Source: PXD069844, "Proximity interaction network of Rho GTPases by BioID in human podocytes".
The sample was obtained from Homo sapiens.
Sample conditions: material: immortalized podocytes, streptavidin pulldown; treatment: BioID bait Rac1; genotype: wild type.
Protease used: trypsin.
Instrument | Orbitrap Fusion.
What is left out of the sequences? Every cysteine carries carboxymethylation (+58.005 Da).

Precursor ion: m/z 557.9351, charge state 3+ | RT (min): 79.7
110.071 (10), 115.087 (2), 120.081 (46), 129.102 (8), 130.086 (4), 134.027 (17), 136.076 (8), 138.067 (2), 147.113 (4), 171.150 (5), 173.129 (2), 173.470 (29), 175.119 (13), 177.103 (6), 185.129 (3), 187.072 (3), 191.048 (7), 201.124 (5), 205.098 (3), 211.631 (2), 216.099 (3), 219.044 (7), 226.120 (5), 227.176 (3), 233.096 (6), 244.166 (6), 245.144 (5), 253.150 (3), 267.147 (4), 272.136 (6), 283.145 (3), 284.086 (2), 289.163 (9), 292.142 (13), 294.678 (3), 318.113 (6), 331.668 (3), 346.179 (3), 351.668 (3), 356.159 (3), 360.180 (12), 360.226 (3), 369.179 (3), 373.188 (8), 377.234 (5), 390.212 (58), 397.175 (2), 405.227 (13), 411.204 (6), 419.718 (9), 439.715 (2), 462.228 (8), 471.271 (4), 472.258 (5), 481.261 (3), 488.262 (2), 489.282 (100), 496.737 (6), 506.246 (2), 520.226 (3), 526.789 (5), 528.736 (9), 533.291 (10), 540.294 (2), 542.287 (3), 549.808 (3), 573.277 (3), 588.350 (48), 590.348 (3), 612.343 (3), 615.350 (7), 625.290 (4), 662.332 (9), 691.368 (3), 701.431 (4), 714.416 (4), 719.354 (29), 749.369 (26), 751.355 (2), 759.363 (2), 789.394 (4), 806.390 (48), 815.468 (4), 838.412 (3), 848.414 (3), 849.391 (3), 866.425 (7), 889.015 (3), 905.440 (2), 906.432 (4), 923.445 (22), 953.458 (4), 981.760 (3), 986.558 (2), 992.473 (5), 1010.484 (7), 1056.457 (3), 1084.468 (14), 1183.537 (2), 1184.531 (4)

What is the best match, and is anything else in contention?
PGHLQEGFGCVVTNR (firm, 99%)

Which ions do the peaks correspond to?
175.12 -> y1 | 289.16 -> y2 | 390.21 -> y3 | 489.28 -> y4 | 245.14 -> y4²⁺ | 588.35 -> y5 | 294.68 -> y5²⁺ | 749.37 -> y6 | 806.39 -> y7 | 953.46 -> y8 | 1010.48 -> y9 | 759.36 -> y13²⁺ | 292.14 -> b3 | 405.23 -> b4 | 533.29 -> b5 | 267.15 -> b5²⁺ | 662.33 -> b6 | 331.67 -> b6²⁺ | 719.35 -> b7 | 360.18 -> b7²⁺ | 866.43 -> b8 | 923.45 -> b9 | 462.23 -> b9²⁺ | 1084.47 -> b10 | 1183.54 -> b11 | 272.14 -> y2-NH3 | 373.19 -> y3-NH3 | 471.27 -> y4-H2O | 472.26 -> y4-NH3 | 992.47 -> y9-H2O | 496.74 -> y9-H2O²⁺ | 625.29 -> y11-H2O²⁺ | 351.67 -> b7-NH3²⁺ | 848.41 -> b8-H2O | 849.39 -> b8-NH3 | 905.44 -> b9-H2O | 377.23 -> a4 | 173.13 -> internal VT-CO | 177.10 -> internal GF-CO | 187.07 -> internal EG | 191.05 -> internal GC-CO | 201.12 -> internal VT | 205.10 -> internal GF | 216.10 -> internal TN | 219.04 -> internal GC | 318.11 -> internal GCV | 110.07 -> immonium H | 120.08 -> immonium F